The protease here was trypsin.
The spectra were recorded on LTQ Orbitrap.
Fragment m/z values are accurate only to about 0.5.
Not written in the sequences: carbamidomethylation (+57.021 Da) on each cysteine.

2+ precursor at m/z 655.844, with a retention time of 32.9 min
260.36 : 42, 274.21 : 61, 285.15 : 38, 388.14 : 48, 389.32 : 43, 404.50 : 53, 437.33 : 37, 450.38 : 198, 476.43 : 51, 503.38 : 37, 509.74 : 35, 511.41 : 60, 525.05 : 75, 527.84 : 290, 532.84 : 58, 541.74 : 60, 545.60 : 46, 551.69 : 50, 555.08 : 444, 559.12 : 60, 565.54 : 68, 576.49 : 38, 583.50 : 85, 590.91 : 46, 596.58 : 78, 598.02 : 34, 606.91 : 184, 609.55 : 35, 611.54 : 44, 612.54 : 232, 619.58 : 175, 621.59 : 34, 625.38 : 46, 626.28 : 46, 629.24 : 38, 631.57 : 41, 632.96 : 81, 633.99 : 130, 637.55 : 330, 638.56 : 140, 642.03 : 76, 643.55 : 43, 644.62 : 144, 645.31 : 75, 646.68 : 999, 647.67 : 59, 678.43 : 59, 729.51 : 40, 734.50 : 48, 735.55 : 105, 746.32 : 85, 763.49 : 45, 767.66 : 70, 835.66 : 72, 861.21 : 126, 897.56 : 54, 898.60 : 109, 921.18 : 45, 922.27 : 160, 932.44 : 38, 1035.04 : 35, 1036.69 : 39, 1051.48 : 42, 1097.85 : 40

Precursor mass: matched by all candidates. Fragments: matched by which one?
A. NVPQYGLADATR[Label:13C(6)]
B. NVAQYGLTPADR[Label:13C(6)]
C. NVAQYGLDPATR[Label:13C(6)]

Which one? C, NVAQYGLDPATR[Label:13C(6)]. Matched b and y ions by option: 1 for A, 9 for B and 11 for C.

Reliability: very high
Assigned peaks: 285.15 b3, 450.38 y4, 565.54 y5, 576.49 b5, 646.68 prec-H2O^2, 678.43 y6, 729.51 b7-NH3, 735.55 y7, 746.32 b7, 898.60 y8